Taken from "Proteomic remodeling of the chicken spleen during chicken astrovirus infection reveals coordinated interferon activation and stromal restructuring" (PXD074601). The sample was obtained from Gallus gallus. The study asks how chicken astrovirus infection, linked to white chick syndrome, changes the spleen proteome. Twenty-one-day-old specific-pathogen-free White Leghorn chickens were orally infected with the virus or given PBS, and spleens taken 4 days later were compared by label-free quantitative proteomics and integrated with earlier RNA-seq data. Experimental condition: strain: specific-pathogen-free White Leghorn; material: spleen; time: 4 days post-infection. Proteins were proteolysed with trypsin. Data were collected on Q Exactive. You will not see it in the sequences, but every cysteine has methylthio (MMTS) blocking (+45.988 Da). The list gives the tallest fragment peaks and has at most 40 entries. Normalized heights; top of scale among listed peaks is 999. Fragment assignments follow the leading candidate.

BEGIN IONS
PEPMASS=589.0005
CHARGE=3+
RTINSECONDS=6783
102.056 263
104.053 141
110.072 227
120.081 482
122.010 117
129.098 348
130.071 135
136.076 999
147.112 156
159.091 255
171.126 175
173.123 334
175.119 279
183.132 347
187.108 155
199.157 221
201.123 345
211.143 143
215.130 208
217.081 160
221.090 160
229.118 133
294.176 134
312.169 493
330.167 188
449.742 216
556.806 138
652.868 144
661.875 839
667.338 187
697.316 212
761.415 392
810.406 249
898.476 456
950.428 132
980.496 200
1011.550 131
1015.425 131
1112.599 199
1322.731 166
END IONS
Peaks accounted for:
175.12	y_1
761.42	y_7
898.48	y_8
449.74	y_8++
1011.55	y_9
1112.60	y_10
556.81	y_10++
1322.73	y_12
661.88	y_12++
201.12	b_2
330.17	b_3
652.87	y_12-H2O++
102.06	Imm-E
110.07	Imm-H
Ranked matches:
1. LSEIPLTLHSASELVR	secure
Modified residues: none
Chemical formula: C78H133N21O25
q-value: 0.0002
From protein: Tyrosine-protein kinase BAZ1B (BAZ1B, A0A8V1AMK9)
Organism: Gallus gallus
Observed mass: 1763.980 Da
Order not shown by the fragments: L1-S2, P5-L6, S10-V15